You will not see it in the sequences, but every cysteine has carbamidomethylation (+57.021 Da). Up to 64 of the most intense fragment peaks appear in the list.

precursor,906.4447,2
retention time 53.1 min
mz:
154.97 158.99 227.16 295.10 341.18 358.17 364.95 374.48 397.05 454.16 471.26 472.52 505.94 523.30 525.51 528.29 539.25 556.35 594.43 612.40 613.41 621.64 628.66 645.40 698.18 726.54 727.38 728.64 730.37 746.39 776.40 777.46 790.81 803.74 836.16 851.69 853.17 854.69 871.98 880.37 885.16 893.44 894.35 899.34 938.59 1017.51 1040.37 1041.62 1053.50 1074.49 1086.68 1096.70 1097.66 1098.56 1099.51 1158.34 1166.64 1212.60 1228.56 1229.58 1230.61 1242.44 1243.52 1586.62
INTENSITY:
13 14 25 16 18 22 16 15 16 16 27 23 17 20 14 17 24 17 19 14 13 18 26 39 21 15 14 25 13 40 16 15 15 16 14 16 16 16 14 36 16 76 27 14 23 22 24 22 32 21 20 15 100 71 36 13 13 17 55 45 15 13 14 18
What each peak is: 227.16 b2+, 471.26 b4+, 556.35 a5+, 645.40 y5+, 746.39 y6+, 893.44 y7+, 894.35 y7+ isotope, 1040.37 y8+, 1097.66 y9+, 1098.56 y9+ isotope, 1228.56 y10+, 1229.58 y10+ isotope
Match: LIEDLMGFFTPQNMR
Estimated confidence: almost certain
Monoisotopic mass: 1810.8746 Da
Matched intensity: 37%
Bond coverage: 8 of 14
Precursor neutral mass: 1810.875 Da
Order taken from the database: E3-D4, P11-R15

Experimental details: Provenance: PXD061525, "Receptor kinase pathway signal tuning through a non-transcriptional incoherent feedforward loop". organism=Arabidopsis thaliana. Conditions of this sample: treatment: CLE45 peptide; material: roots; dose: 20 nM; time: 3 h treatment; extract: anti-GFP immunoprecipitate, gel lane 15-250 kDa. Protein cleavage by trypsin. Spectra from Orbitrap Fusion. Low-resolution MS/MS; allow 0.5 m/z on fragment masses.